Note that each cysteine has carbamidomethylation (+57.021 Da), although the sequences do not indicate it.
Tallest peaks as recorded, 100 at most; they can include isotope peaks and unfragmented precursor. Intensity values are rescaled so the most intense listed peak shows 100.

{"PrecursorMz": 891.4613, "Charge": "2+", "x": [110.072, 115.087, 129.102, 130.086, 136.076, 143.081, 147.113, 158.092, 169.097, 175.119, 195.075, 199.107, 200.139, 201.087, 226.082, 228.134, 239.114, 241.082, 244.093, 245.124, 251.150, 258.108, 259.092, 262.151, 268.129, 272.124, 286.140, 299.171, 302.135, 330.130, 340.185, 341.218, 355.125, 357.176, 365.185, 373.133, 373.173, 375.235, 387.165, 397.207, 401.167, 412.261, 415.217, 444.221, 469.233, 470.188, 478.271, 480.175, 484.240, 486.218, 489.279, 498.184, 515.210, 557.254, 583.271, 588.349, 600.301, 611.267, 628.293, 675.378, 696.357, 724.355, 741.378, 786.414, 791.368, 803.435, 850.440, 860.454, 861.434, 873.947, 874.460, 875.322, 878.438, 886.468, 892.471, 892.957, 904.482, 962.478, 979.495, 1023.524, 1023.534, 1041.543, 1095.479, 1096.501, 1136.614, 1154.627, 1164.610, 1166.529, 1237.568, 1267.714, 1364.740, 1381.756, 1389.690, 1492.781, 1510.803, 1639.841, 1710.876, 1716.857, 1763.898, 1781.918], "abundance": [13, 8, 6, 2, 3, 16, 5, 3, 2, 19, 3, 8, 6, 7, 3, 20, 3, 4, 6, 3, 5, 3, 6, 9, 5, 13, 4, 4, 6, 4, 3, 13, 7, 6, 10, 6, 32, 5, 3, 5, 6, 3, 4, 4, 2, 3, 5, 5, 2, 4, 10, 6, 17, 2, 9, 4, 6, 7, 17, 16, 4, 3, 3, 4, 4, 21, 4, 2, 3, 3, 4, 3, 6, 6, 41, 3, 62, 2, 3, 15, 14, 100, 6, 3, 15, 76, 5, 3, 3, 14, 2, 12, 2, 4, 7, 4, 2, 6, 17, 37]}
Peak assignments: 175.12 -> y1, 262.15 -> y2, 375.24 -> y3, 489.28 -> y4, 588.35 -> y5, 675.38 -> y6, 803.44 -> y7, 904.48 -> y8, 1041.54 -> y9, 1154.63 -> y10, 1267.71 -> y11, 1381.76 -> y12, 1510.80 -> y13, 1639.84 -> y14, 1710.88 -> y15, 143.08 -> b2, 272.12 -> b3, 401.17 -> b4, 515.21 -> b5, 628.29 -> b6, 741.38 -> b7, 878.44 -> b8, 158.09 -> y1-NH3, 245.12 -> y2-NH3, 786.41 -> y7-NH3, 886.47 -> y8-H2O, 1023.53 -> y9-H2O, 1136.61 -> y10-H2O, 1364.74 -> y12-NH3, 1492.78 -> y13-H2O, 498.18 -> b5-NH3, 611.27 -> b6-NH3, 724.36 -> b7-NH3, 115.09 -> a2, 373.17 -> a4, 600.30 -> a6, 850.44 -> a8, 1781.92 -> p, 200.14 -> int NI-CO, 201.09 -> int AE, 226.08 -> int EN-H2O, 228.13 -> int NI, 239.11 -> int HT, 241.08 -> int EE-H2O, 244.09 -> int EN, 251.15 -> int LH, 259.09 -> int EE, 330.13 -> int AEE, 341.22 -> int NIL, 355.13 -> int EEN-H2O, 357.18 -> int ENI, 373.13 -> int EEN, 486.22 -> int EENI, 110.07 -> Imm-H
Possible identities: {"AAEENILHTQSVNISR": "99%"}
Mods: none
Matched intensity: 74%
Bonds covered: 15 of 15
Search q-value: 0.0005
Neutral mass: 1780.908 Da
Order not fixed by the main ion series: none

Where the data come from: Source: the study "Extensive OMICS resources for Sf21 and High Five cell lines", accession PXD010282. Organisms in this study: Spodoptera frugiperda and Trichoplusia ni. Recorded for this sample: strain: Sf21; material: cells; extract: tryptic peptides, high pH reversed-phase prefractionated; method: MaxQuant Andromeda peak list, HCD FTMS. Proteins were subjected to digestion with trypsin. Where isotope peaks gave a fragment's charge, it was converted to its singly charged m/z.